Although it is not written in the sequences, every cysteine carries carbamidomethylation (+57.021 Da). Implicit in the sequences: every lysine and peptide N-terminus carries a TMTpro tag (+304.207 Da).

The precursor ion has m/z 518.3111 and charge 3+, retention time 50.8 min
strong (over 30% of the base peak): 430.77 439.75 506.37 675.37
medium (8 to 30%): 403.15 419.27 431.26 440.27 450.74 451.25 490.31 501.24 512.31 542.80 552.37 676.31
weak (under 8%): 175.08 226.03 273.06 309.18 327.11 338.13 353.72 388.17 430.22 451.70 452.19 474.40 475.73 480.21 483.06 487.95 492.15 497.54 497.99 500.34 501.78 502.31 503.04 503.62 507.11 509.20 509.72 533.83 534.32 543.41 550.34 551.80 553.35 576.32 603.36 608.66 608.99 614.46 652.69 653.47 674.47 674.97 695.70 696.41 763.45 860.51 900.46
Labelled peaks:
451.25 y1
552.37 y2
653.47 y3
439.75 y6²⁺
576.32 b3
675.37 b4
450.74 b7²⁺
501.24 b8²⁺
534.32 y2-H2O
430.77 y6-H2O²⁺
542.80 b9-H2O²⁺
512.31 precursor-H2O³⁺
553.35 y2+i
676.31 b4+i
ID: EAAVPGATTK
Match confidence: firm, 99%
Alternatives: none close
Modifications: only the fixed ones; Formula: C56[13C]14H119N13[15N]4O21; Error: -0.2 ppm; Matched intensity: 46%; Protein: Methionine aminopeptidase (map, A0A291QEH5); Position in protein: 29-38

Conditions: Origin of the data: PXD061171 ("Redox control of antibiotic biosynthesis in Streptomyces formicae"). Species of origin: Streptomyces formicae. Sample conditions: material: whole-cell biomass; medium: SFM agar; time: 5 days growth. enzyme=trypsin. Which instrument and fragmentation? Orbitrap Eclipse and CID. Fragments were measured at unit resolution, so match them within 0.5 m/z.